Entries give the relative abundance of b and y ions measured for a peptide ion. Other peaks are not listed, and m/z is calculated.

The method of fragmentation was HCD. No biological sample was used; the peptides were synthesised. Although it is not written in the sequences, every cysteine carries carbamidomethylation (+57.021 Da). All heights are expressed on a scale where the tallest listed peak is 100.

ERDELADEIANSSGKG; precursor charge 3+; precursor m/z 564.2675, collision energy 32
(1142.532,2)(b10+) (1071.495,9)(b9+)
(977.453,6)(y10+) (958.411,100)(b8+)
(862.427,6)(y9+) (829.369,50)(b7+)
(733.384,22)(y8+) (714.342,29)(b6+)
(643.305,32)(b5+) (620.300,93)(y7+)
(549.263,41)(y6+) (530.221,19)(b4+)
(479.709,8)(b8++) (435.220,21)(y5+)
(415.188,7)(b7++) (401.178,2)(b3+)
(367.196,3)(y8++) (357.674,2)(b6++)
(348.188,14)(y4+) (310.654,2)(y7++)
(286.151,2)(b2+) (275.135,2)(y6++)
(261.156,14)(y3+) (204.134,9)(y2+)

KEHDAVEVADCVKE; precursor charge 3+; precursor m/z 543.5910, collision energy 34
(1094.511,1)(b10+) (979.484,1)(b9+)
(949.430,14)(y8+) (908.447,8)(b8+)
(820.387,27)(y7+) (809.379,51)(b7+)
(721.319,68)(y6+) (680.336,37)(b6+)
(650.281,42)(y5+) (627.775,1)(b11++)
(581.268,56)(b5+) (547.759,4)(b10++)
(535.254,32)(y4+) (510.231,21)(b4+)
(490.246,6)(b9++) (454.727,27)(b8++)
(410.697,3)(y7++) (405.193,100)(b7++)
(395.204,13)(b3+) (375.224,22)(y3+)
(361.163,9)(y6++) (340.672,56)(b6++)
(325.644,3)(y5++) (291.138,66)(b5++)
(276.155,100)(y2+) (268.131,3)(y4++)
(258.145,10)(b2+) (255.619,38)(b4++)
(198.106,1)(b3++) (148.060,32)(y1+)

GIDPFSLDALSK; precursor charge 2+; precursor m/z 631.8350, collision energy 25
(1092.557,22)(y10+) (977.530,39)(y9+)
(880.477,9)(y8+) (733.409,16)(y7+)
(646.377,7)(y6+) (617.293,2)(b6+)
(546.782,52)(y10++) (533.293,6)(y5+)
(530.261,1)(b5+) (489.269,100)(y9++)
(440.742,3)(y8++) (418.266,3)(y4+)
(383.193,2)(b4+) (347.229,1)(y3+)
(286.140,24)(b3+) (234.145,5)(y2+)
(171.113,23)(b2+) (147.113,1)(y1+)

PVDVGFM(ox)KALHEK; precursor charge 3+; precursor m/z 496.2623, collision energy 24
(1076.556,1)(y9+) (872.466,2)(y7+)
(762.349,2)(b7+) (725.430,6)(y6+)
(695.363,48)(y12++) (670.837,5)(b12++)
(645.829,100)(y11++) (615.314,5)(b6+)
(606.316,6)(b11++) (597.336,9)(y5+)
(588.316,16)(y10++) (538.781,12)(y9++)
(526.298,4)(y4+) (510.271,1)(y8++)
(481.244,2)(b9++) (468.245,2)(b5+)
(436.737,3)(y7++) (413.214,3)(y3+)
(411.224,3)(b4+) (363.219,2)(y6++)
(312.155,8)(b3+) (276.155,5)(y2+)
(197.128,17)(b2+) (147.113,6)(y1+)

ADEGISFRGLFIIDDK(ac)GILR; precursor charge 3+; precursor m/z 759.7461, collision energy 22
(1306.679,34)(b12+) (1193.595,32)(b11+)
(1084.636,19)(y9+) (1046.083,28)(y18++)
(995.518,8)(b18++) (981.562,30)(y17++)
(971.552,77)(y8+) (953.051,10)(y16++)
(938.976,8)(b17++) (896.509,89)(y15++)
(858.468,100)(y7+) (852.993,10)(y14++)
(779.459,7)(y13++) (767.899,10)(b14++)
(743.441,18)(y6+) (710.385,29)(b13++)
(653.843,47)(b12++) (628.414,8)(y5+)
(597.301,47)(b11++) (542.822,11)(y9++)
(486.280,37)(y8++) (486.219,17)(b5+)
(458.309,25)(y4+) (429.738,17)(y7++)
(288.203,20)(y2+) (187.071,17)(b2+)
(175.119,18)(y1+)

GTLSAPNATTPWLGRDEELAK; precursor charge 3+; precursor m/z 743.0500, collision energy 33
(1700.860,3)(y15+) (1586.817,7)(y14+)
(1515.780,12)(y13+) (1414.733,17)(y12+)
(1313.685,85)(y11+) (1310.674,3)(b13+)
(1216.632,6)(y10+) (1197.590,3)(b12+)
(1030.553,10)(y9+) (978.495,12)(y18++)
(934.979,13)(y17++) (917.469,21)(y8+)
(914.458,3)(b10+) (899.460,100)(y16++)
(860.447,3)(y7+) (850.934,22)(y15++)
(793.912,22)(y14++) (758.394,15)(y13++)
(707.870,14)(y12++) (704.346,4)(y6+)
(657.346,29)(y11++) (608.820,3)(y10++)
(589.319,10)(y5+) (460.277,5)(y4+)
(430.230,8)(b5+) (359.193,10)(b4+)
(331.234,15)(y3+) (272.160,5)(b3+)
(218.150,29)(y2+) (159.076,21)(b2+)
(147.113,28)(y1+)

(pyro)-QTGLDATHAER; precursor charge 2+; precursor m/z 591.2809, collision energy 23
(1007.443,24)(b10+) (878.400,15)(b9+)
(807.363,22)(b8+) (799.369,74)(y7+)
(684.342,85)(y6+) (670.304,21)(b7+)
(613.305,100)(y5+) (569.257,37)(b6+)
(535.765,2)(y10++) (512.258,84)(y4+)
(498.219,70)(b5+) (485.241,40)(y9++)
(456.730,16)(y8++) (400.188,45)(y7++)
(383.193,35)(b4+) (375.199,62)(y3+)
(342.675,44)(y6++) (307.156,4)(y5++)
(304.162,27)(y2+) (175.119,29)(y1+)

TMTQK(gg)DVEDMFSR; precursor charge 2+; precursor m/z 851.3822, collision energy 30
(1469.669,20)(y11+) (1368.621,12)(y10+)
(1240.563,54)(y9+) (998.425,100)(y8+)
(918.435,4)(b7+) (883.398,39)(y7+)
(819.367,6)(b6+) (800.858,3)(y12++)
(784.329,49)(y6+) (735.338,39)(y11++)
(704.340,9)(b5+) (684.814,9)(y10++)
(655.287,33)(y5+) (620.785,20)(y9++)
(540.260,34)(y4+) (462.202,4)(b4+)
(409.219,17)(y3+) (334.143,9)(b3+)
(262.151,16)(y2+) (233.095,26)(b2+)
(175.119,8)(y1+)

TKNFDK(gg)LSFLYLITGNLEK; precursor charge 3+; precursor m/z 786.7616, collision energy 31
(1397.767,5)(y12+) (1310.735,5)(y11+)
(1308.695,12)(b10+) (1195.611,10)(b9+)
(1163.667,20)(y10+) (1050.583,65)(y9+)
(1048.542,13)(b8+) (961.510,17)(b7+)
(934.512,6)(y15++) (887.520,79)(y8+)
(848.426,14)(b6+) (792.925,14)(b12++)
(774.436,100)(y7+) (736.383,18)(b11++)
(661.352,74)(y6+) (654.851,25)(b10++)
(606.288,11)(b5+) (598.309,13)(b9++)
(560.304,38)(y5+) (503.282,7)(y4+)
(389.239,5)(y3+) (344.193,4)(b3+)
(276.155,6)(y2+) (230.150,12)(b2+)
(147.113,10)(y1+)

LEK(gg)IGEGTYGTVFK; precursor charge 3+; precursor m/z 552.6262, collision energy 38
(1171.599,5)(y11+) (1058.515,19)(y10+)
(1001.494,3)(y9+) (942.489,3)(b8+)
(872.451,23)(y8+) (841.441,3)(b7+)
(815.430,10)(y7+) (784.420,4)(b6+)
(714.382,66)(y6+) (655.377,5)(b5+)
(598.356,10)(b4+) (551.319,100)(y5+)
(494.297,19)(y4+) (485.272,45)(b3+)
(408.219,1)(y7++) (393.250,20)(y3+)
(357.695,3)(y6++) (294.181,93)(y2+)
(243.134,28)(b2+) (197.128,7)(y3++)
(147.113,37)(y1+)

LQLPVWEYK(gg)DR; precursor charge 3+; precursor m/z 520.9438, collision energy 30
(1206.590,11)(y8+) (1109.537,14)(y7+)
(1010.469,66)(y6+) (866.477,4)(b7+)
(824.390,75)(y5+) (737.434,11)(b6+)
(695.347,99)(y4+) (660.341,54)(y9++)
(603.799,81)(y8++) (555.272,3)(y7++)
(551.355,24)(b5+) (532.284,43)(y3+)
(505.738,15)(y6++) (452.287,9)(b4+)
(412.698,1)(y5++) (355.234,31)(b3+)
(348.177,15)(y4++) (290.146,18)(y2+)
(242.150,100)(b2+) (175.119,13)(y1+)

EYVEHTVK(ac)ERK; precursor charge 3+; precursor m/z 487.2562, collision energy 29
(939.537,3)(y7+) (802.478,23)(y6+)
(701.430,12)(y5+) (665.859,11)(y10++)
(657.328,8)(b10++) (602.362,23)(y4+)
(584.328,100)(y9++) (534.793,79)(y8++)
(470.272,60)(y7++) (432.257,11)(y3+)
(401.743,10)(y6++) (351.219,2)(y5++)
(303.214,7)(y2+) (301.685,4)(y4++)
(293.113,3)(b2+) (152.111,4)(y2++)
(147.113,3)(y1+)

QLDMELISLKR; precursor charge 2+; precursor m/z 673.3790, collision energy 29
(1104.608,100)(y9+) (989.581,37)(y8+)
(858.541,52)(y7+) (729.498,77)(y6+)
(617.260,7)(b5+) (616.414,65)(y5+)
(609.350,22)(y10++) (552.808,9)(y9++)
(503.330,83)(y4+) (495.294,18)(y8++)
(416.298,7)(y3+) (357.177,26)(b3+)
(303.214,6)(y2+) (242.150,21)(b2+)
(175.119,86)(y1+)